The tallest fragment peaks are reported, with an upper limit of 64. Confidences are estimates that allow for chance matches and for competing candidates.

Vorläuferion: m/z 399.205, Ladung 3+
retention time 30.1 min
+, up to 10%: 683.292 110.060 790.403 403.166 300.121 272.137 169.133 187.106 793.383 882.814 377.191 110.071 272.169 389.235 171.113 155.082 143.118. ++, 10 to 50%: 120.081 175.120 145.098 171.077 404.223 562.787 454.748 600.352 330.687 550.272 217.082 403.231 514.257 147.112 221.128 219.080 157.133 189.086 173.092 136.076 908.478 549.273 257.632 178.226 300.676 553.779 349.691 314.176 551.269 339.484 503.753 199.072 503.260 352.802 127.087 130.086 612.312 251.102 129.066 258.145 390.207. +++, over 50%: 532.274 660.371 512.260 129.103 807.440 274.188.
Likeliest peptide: ATDTFKEEVR, confident
PTMs: none | Elemental formula: C51H82N14O19 | Monoisotopic mass: 1194.5881 Da | Protein match: Glucosaminyl (N-acetyl) transferase 2 (I blood group) (Gcnt2, Q6T5E4) | Neutral mass: 1194.593 Da
Fragment matches: 532.27 [y4] | 660.37 [y5] | 512.26 [y8++] | 807.44 [y6] | 274.19 [y2] | 120.08 [imm(F)] | 175.12 [y1] | 145.10 [a2] | 404.22 [y6++] | 562.79 [y9++] | 454.75 [y7++] | 330.69 [y5++] | 217.08 [internal TD] | 403.23 [y3] | 514.26 [y4-H2O] | 189.09 [internal TD-CO] | 173.09 [b2] | 908.48 [y7] | 257.63 [y4-H2O++] | 553.78 [y9-H2O++] | 503.75 [y8-NH3++] | 199.07 [internal TD-H2O] | 503.26 [y8-H2O++] | 258.15 [internal KE] | 790.40 [y6-NH3] | 793.38 [b7] | 155.08 [b2-H2O]

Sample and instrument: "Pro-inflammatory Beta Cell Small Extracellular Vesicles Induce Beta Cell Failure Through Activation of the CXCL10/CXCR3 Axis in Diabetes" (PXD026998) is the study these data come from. This one is from Mus musculus. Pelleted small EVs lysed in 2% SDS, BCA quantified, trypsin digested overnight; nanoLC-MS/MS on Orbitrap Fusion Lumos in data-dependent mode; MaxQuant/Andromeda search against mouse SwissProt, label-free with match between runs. Digestion was done with trypsin. Precursors were fragmented using HCD; instrument: Orbitrap Fusion Lumos.